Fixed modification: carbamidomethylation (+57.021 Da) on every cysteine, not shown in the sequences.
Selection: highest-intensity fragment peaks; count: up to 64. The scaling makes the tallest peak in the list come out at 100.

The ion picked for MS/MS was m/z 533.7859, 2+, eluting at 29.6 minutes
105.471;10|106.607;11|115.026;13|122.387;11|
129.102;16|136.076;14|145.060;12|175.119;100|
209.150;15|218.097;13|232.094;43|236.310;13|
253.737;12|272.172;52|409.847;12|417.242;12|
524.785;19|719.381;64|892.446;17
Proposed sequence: SGSVYRLER
How sure: 95%
Molecular formula: C45H75N15O15 | Monoisotopic mass: 1065.5567 Da | Intensity explained: 61% | Bonds covered: 4 of 8 | Protein: Prolow-density lipoprotein receptor-related protein 1 (LRP1, Q07954) | Residues: 762-770 | Protein's organism: Homo sapiens
Fragment annotation: {"175.119": "y1", "719.381": "y5-NH3", "232.094": "b3", "524.785": "parent-H2O(2+)", "892.446": "b8", "136.076": "imm Y", "417.242": "y3", "145.060": "b2"}

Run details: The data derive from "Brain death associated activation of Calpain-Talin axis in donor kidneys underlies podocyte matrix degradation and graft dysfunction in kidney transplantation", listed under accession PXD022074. The specimen is from Homo sapiens. The sample: run type: fraction series; material: kidney cortex biopsy, pooled; fraction: gel slice 01. Cleaved with trypsin. Which instrument? Q Exactive HF.